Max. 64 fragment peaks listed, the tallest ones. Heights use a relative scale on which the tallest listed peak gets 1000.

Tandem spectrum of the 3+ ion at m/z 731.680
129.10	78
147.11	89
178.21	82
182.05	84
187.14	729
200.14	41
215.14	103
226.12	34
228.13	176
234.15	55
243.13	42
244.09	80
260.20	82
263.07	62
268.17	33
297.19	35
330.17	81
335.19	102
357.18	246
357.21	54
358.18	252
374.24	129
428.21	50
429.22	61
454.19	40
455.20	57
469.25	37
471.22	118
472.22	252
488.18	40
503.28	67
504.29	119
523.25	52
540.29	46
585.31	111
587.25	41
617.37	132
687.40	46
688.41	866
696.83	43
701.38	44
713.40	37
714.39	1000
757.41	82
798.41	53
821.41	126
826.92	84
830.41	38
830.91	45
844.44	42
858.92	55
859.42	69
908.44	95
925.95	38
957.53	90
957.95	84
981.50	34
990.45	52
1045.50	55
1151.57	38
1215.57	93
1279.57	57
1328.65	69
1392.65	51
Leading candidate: TIDM(+15.99)GPAVISM(+15.99)HSPM(+15.99)EITSK [99%]
Elemental formula: C91H153N23O33S3
Residues the ladder does not order: T1-I2, P6-V8, S10-M11, P14-I17
Annotation:
129.10	78 y1-H2O
147.11	89 y1
178.21	82 ?
182.05	84 ?
187.14	729 a2
200.14	41 ?
215.14	103 b2
226.12	34 internal GPA
228.13	176 ?
234.15	55 y2
243.13	42 ?
244.09	80 ?
260.20	82 ?
263.07	62 ?
268.17	33 internal PAV
297.19	35 ?
330.17	81 b3
335.19	102 y3
357.18	246 ?
357.21	54 ?
358.18	252 ?
374.24	129 ?
428.21	50 ?
429.22	61 ?
454.19	40 ?
455.20	57 ?
469.25	37 ?
471.22	118 ?
472.22	252 ?
488.18	40 ?
503.28	67 ?
504.29	119 ?
523.25	52 y9(2+)
540.29	46 ?
585.31	111 ?
587.25	41 ?
617.37	132 ?
687.40	46 ?
688.41	866 ?
696.83	43 y12(2+)
701.38	44 ?
713.40	37 ?
714.39	1000 ?
757.41	82 y7-CH4SO
798.41	53 y15-CH4SO(2+)
821.41	126 y7
826.92	84 y16-CH4SO(2+)
830.41	38 y15(2+)
830.91	45 y15(2+)+i
844.44	42 y8-CH4SO
858.92	55 y16(2+)
859.42	69 y16(2+)+i
908.44	95 y8
925.95	38 ?
957.53	90 ?
957.95	84 ?
981.50	34 y9-CH4SO
990.45	52 ?
1045.50	55 y9
1151.57	38 ?
1215.57	93 y11-CH4SO
1279.57	57 y11
1328.65	69 y12-CH4SO
1392.65	51 y12

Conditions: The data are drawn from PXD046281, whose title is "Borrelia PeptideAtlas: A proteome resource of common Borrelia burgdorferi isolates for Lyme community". The sample material stems from Borreliella burgdorferi. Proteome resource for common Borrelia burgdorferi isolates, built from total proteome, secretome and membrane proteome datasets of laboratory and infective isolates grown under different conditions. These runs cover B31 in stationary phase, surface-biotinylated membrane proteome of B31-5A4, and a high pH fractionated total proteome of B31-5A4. Sample conditions: run type: fraction series; strain: B31-5A4; extract: total proteome, high pH reversed-phase fractionation; fraction: fraction 7.